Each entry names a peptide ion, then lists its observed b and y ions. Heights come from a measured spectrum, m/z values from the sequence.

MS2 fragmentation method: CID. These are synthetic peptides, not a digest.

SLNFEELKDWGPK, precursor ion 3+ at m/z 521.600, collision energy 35
147.113 1 y1
201.123 8 b2
244.137 1 y4++
244.166 1 y2
301.187 1 y3
315.166 1 b3
365.698 1 y6++
422.240 3 y7++
462.235 1 b4
481.253 1 b8++
487.266 4 y4
538.767 1 b9++
551.282 3 y9++
591.277 1 b5
602.293 1 y5
624.817 16 y10++
631.806 1 b10++
660.317 1 b11++
681.838 100 y11++
708.843 1 b12++
720.320 1 b6
730.388 1 y6
738.380 2 y12++
833.404 1 b7
843.472 1 y7
961.499 1 b8
972.515 1 y8
1076.526 1 b9
1101.557 1 y9
1262.605 1 b10

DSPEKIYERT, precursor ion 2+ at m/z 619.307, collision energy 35
203.066 1 b2
276.167 4 y2
279.132 1 b5++
300.119 1 b3
341.182 1 y5++
405.209 7 y3
405.229 7 y6++
429.162 2 b4
469.751 2 y7++
518.277 71 y8++
557.257 1 b5
559.777 12 b9++
561.793 100 y9++
568.273 31 y4
670.341 5 b6
681.357 25 y5
809.452 14 y6
833.404 1 b7
938.494 4 y7
962.447 2 b8
1035.547 3 y8
1118.548 1 b9
1122.579 1 y9

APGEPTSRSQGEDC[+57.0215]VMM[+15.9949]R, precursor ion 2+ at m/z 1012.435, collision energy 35
355.161 2 b4
442.217 1 b9++
452.214 1 b5
453.195 1 y3
552.263 1 y4
553.262 1 b6
571.225 1 y9++
640.294 1 b7
692.792 1 y11++
712.294 46 y5
736.308 1 y12++
736.807 1 b14++
786.341 1 b15++
786.832 1 y13++
796.395 4 b8
827.321 10 y6
835.358 52 y14++
851.862 3 b16++
883.427 3 b9
899.879 8 y15++
925.379 1 b17++
928.390 100 y16++
956.363 2 y7
1013.385 1 y8
1068.507 1 b11
1141.443 1 y9
1197.549 14 b12
1228.475 3 y10
1312.576 86 b13
1472.607 1 b14
1571.675 2 b15
1572.656 2 y13
1669.709 1 y14
1702.716 1 b16
1849.751 2 b17

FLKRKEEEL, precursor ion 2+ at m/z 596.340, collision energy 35
261.145 4 y2
261.160 4 b2
273.182 1 b4++
337.229 1 b5++
389.255 1 b3
390.187 1 y3
401.750 1 b6++
402.217 1 y6++
466.264 38 y7++
466.272 38 b7++
519.230 1 y4
522.806 13 y8++
530.793 100 b8++
545.356 4 b4
647.325 5 y5
673.451 10 b5
802.493 13 b6
803.426 12 y6
931.521 25 y7
931.536 25 b7
1044.605 1 y8
1060.579 1 b8

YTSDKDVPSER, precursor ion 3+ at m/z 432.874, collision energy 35
175.119 6 y1
196.100 1 y3++
244.627 84 y4++
265.118 25 b2
294.161 3 y5++
298.140 1 b5++
304.162 4 y2
351.674 3 y6++
352.150 3 b3
355.653 6 b6++
391.194 100 y3
405.187 53 b7++
453.714 5 b8++
467.177 2 b4
473.235 5 y8++
488.246 93 y4
497.230 1 b9++
516.751 97 y9++
561.751 1 b10++
567.275 33 y10++
587.315 3 y5
595.272 3 b5
702.342 2 y6
710.299 15 b6
809.368 30 b7
830.437 1 y7
945.464 1 y8